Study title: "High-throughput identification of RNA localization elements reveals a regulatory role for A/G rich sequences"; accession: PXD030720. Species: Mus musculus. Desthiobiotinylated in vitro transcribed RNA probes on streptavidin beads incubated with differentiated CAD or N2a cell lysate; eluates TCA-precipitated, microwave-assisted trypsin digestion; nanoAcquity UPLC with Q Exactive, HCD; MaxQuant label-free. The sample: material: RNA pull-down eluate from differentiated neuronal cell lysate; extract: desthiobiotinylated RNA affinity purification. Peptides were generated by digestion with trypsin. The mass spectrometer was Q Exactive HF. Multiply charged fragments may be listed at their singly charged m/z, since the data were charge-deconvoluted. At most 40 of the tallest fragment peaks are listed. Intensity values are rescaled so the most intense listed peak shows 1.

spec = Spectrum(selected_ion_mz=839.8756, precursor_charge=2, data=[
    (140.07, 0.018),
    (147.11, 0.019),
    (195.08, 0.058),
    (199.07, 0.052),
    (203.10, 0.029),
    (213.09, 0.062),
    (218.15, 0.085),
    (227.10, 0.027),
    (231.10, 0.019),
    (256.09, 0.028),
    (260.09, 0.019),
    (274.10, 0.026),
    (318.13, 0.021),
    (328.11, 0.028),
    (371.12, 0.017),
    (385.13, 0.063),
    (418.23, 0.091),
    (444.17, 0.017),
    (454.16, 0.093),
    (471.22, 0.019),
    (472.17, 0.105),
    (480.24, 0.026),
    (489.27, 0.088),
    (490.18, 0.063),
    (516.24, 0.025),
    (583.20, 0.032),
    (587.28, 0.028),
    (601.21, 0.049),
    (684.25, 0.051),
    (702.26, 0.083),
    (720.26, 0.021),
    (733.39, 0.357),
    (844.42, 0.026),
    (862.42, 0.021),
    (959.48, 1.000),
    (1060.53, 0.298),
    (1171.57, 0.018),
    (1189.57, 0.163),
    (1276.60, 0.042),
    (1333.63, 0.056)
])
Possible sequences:
#1 ETDGSETPEPFAAEAK | near certain, 99%
Modifications: none | Calculated mass: 1677.7370 Da | Bond coverage: 12 of 15 | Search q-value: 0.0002 | Protein match: Staphylococcal nuclease domain-containing protein 1 (Snd1, Q78PY7) | Location: 234-249 | Organism: Mus musculus | Neutral mass: 1677.737 Da | Order not fixed by the main ion series: E1-T2, P10-F11, A13-E14
Labelled peaks:
147.11: y1
203.10: a2
213.09: b2-H2O
218.15: y2
227.10: PE internal
231.10: b2
256.09: TDG-H2O internal
260.09: DGS internal
274.10: TDG internal
318.13: a3
328.11: b3-H2O
385.13: b4-H2O
418.23: y4
471.22: PEPF internal
472.17: b5-H2O
480.24: y9++
489.27: y5
490.18: b5
516.24: PFAAE internal
587.28: PFAAEA internal
601.21: b6-H2O
702.26: b7-H2O
720.26: b7
733.39: y7
844.42: y8-H2O
862.42: y8
959.48: y9
1060.53: y10
1171.57: y11-H2O
1189.57: y11
1276.60: y12
1333.63: y13